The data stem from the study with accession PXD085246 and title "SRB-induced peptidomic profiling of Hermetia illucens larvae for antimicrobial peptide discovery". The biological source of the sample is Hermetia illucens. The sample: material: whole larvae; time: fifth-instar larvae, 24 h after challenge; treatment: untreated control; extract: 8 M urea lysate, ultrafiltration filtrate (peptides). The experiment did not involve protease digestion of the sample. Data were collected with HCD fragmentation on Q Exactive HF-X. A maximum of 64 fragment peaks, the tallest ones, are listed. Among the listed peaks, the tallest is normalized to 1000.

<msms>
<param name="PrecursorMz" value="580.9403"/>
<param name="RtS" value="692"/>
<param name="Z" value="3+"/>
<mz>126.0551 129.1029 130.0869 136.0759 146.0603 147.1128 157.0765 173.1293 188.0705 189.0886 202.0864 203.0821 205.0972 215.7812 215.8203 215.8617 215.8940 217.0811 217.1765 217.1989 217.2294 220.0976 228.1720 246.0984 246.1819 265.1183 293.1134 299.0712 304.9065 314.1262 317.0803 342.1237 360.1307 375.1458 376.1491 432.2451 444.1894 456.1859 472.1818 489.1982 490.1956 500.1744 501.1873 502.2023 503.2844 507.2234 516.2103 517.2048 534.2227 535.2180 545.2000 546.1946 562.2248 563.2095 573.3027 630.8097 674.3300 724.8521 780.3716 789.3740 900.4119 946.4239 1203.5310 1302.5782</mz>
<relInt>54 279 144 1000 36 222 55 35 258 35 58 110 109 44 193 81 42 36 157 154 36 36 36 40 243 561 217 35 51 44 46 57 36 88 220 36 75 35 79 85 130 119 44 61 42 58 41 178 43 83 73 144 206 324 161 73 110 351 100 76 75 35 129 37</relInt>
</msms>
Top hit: YETSDGTARQEAGEVK
Assignment confidence: 99%
Chemical formula: C71H113N21O30; Monoisotopic mass: 1739.7962 Da; Precursor error: +1.6 ppm; Share of listed intensity explained: 50%; Cleavages seen: 9 of 15; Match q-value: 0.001; From protein: Uncharacterized protein (HERILL_LOCUS6156, A0A7R8ULS8); Protein's organism: Hermetia illucens
Annotated peaks:
* 129.1029 = y1-H2O
* 130.0869 = y1-NH3
* 136.0759 = imm Y
* 147.1128 = y1
* 189.0886 = internal TS
* 228.1720 = y2-H2O
* 246.1819 = y2
* 265.1183 = a2
* 293.1134 = b2
* 376.1491 = b3-H2O
* 432.2451 = y4
* 503.2844 = y5
* 573.3027 = y11(2+)
* 630.8097 = y12(2+)
* 674.3300 = y13(2+)
* 724.8521 = y14(2+)
* 780.3716 = y15-H2O(2+)
* 789.3740 = y15(2+)